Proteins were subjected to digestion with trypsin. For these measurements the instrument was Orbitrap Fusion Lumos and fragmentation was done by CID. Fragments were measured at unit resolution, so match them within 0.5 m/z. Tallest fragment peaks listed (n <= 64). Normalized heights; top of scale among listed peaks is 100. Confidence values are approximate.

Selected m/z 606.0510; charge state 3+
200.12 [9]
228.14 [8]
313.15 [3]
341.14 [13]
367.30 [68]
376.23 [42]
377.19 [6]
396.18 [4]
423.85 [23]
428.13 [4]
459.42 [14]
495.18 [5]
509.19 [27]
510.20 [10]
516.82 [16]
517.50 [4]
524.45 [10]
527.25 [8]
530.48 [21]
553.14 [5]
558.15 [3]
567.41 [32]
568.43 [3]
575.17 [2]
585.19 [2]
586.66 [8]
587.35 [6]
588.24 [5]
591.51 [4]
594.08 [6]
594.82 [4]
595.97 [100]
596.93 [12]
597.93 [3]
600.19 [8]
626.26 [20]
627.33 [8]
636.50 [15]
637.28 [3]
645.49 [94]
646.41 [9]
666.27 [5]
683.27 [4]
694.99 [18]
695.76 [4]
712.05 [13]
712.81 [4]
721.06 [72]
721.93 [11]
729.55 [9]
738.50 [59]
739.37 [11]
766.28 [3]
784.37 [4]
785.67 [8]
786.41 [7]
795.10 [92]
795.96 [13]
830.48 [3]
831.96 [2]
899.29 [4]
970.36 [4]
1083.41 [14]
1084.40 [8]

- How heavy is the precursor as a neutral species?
  (m/z − 1.00728) × 3 = 1815.131 Da.

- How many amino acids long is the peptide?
  13 residues in total.

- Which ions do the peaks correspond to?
  376.23 [y1], 367.30 [y2 2+], 423.85 [y3 2+], 459.42 [y4 2+], 516.82 [y5 2+], 567.41 [y6 2+], 595.97 [y7 2+], 645.49 [y8 2+], 694.99 [y9 2+], 738.50 [y10 2+], 795.10 [y11 2+], 530.48 [y11 3+], 228.14 [b2], 341.14 [b3], 428.13 [b4], 527.25 [b5], 626.26 [b6], 683.27 [b7], 784.37 [b8], 899.29 [b9], 970.36 [b10], 1083.41 [b11], 721.06 [b12 2+], 636.50 [y8-H2O 2+], 729.55 [y10-H2O 2+], 509.19 [b5-H2O], 712.05 [b12-H2O 2+], 200.12 [a2], 313.15 [a3], 600.19 [parent-H2O 3+], 377.19 [y1 isotope], 510.20 [b5-H2O isotope], 627.33 [b6 isotope], 1084.40 [b11 isotope]

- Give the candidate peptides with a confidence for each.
  NILSVVGTDALK(tmt)K(tmt)
Reliability: 99%

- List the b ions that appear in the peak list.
  b2, b3, b4, b5, b6, b7, b8, b9, b10, b11 and b12.

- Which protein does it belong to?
  U4/U6 small nuclear ribonucleoprotein Prp4 (PRPF4, O43172), residues 135 to 147.

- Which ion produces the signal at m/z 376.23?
  The peak at m/z 376.23 belongs to y1, i.e. the last residue (K), charge 1+.